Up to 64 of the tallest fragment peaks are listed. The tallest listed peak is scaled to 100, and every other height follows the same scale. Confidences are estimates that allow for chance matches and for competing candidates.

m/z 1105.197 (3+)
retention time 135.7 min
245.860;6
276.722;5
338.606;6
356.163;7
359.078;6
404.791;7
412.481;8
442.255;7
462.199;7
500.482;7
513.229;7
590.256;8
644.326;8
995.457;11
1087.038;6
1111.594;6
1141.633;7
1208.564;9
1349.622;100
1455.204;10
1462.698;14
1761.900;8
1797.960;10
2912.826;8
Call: VTM[Oxidation]NQQEFTLSAGDSLLIPEQSQYQWQR
Conf.: tentative, 60%
Matched peaks:
- b4, 462.199
- b5, 590.256
- y7, 995.457
- b10, 1208.564
- y10, 1349.622
- y11, 1462.698

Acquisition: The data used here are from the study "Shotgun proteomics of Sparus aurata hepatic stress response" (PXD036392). Species: Sparus aurata. The proteins underwent trypsin digestion. The instrument was Q Exactive.